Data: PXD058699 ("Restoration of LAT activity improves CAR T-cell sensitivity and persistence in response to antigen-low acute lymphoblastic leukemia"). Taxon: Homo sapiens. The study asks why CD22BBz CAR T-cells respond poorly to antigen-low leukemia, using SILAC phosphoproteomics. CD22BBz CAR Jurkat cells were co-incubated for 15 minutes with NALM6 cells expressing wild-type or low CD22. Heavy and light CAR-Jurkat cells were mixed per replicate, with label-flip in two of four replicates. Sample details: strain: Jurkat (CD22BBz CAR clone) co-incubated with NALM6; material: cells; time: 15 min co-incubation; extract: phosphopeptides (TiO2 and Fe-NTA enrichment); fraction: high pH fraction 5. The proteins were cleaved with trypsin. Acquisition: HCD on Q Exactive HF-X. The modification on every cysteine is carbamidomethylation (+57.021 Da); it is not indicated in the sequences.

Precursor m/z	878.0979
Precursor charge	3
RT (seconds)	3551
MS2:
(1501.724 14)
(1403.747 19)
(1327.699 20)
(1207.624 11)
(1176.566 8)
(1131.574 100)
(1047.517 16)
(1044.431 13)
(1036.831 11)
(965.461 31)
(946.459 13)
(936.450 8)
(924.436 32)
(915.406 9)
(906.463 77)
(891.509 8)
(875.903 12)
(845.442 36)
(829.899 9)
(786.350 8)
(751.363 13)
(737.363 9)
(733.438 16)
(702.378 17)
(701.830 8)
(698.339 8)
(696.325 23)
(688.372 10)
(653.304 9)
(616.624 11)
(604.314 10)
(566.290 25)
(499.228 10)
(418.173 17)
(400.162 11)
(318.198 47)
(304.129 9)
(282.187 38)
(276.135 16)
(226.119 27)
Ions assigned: 282.187: y2 +TR(+6.02), 696.325: y6, 906.463: y8 +PL, 1131.574: y10 +PQ, 566.290: y10^2, 1327.699: y12 +PV, 786.350: b6, 1044.431: b8 +EE, 1176.566: b9 +K(+4.03), 653.304: b10^2 +E, 701.830: b11^2 +P, 1501.724: b12 +V, 751.363: b12^2, 688.372: b6-H3PO4, 946.459: b8-H3PO4, 1207.624: b10-H3PO4, 604.314: b10-H3PO4^2, 1403.747: b12-H3PO4, 702.378: b12-H3PO4^2, 845.442: precursor-H3PO4^3, 226.119: PQ internal
Potential peptides:
  R(+6.02)VS(+79.97)EVEEEK(+4.03)EPVPQPLPSDDTR(+6.02) (strong)
Modified residues: a heavy SILAC label on R1, phosphorylation on S3, a SILAC label on K9 and a heavy SILAC label on R22
Chemical formula: C95[13C]12H171[2H]4N30O44P
Matched intensity: 63%
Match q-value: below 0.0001
Taxon: Homo sapiens
Measured neutral mass: 2631.272 Da